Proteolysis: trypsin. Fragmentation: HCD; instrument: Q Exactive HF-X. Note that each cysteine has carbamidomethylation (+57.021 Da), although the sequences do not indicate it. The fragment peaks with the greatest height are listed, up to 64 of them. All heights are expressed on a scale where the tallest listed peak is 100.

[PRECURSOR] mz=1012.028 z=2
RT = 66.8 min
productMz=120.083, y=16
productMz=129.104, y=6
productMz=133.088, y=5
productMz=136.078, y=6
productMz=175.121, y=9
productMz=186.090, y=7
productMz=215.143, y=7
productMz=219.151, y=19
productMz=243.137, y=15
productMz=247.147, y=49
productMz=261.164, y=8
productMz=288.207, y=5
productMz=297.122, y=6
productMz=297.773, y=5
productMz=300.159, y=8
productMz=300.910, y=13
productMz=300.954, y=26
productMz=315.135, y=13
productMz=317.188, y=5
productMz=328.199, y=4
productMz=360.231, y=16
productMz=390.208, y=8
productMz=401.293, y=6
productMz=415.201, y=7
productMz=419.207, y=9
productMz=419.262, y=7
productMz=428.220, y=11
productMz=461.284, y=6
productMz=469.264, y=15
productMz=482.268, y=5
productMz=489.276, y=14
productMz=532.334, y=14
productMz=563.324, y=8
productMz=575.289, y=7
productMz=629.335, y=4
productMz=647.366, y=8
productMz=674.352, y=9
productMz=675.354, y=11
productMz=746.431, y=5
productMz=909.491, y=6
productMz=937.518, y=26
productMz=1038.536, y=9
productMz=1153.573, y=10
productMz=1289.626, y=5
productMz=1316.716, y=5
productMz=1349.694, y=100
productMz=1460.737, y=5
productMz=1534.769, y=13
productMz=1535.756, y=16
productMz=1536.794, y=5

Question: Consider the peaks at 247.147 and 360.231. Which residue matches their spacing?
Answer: Difference 113.084, in line with leucine or isoleucine (L/I) (residue mass 113.084).

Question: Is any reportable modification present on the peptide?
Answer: No reportable modification.

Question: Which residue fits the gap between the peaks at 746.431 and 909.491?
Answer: The gap is 163.060, which matches tyrosine (Y), residue mass 163.063.

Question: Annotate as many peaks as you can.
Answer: {"immonium F": 120.083, "immonium Y": 136.078, "y(1)": 175.121, "internal GQ": 186.090, "internal LE-CO": 215.143, "a(2)": 219.151, "internal LE": 243.137, "b(2)": 247.147, "internal FL": 261.164, "y(2)": 288.207, "internal EGQ-H2O": 297.122, "internal LEG": 300.159, "internal EGQ": 315.135, "b(3)": 360.231, "internal FLE": 390.208, "y(3)": 401.293, "internal LEGQ": 428.220, "a(4)": 461.284, "b(4)": 489.276, "y(4)": 532.334, "y(5)": 647.366, "b(6)": 674.352, "y(11) 2+": 675.354, "y(6)": 746.431, "y(7)": 909.491, "y(8)": 1038.536, "y(9)": 1153.573, "y(11)": 1349.694, "y(12)-NH3": 1460.737, "y(13)": 1534.769}

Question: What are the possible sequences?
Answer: VFLEGQPVDEYVDMLLR [0.99]

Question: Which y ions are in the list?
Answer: y1, y2, y3, y4, y5, y6, y7, y8, y9, y11 and y13.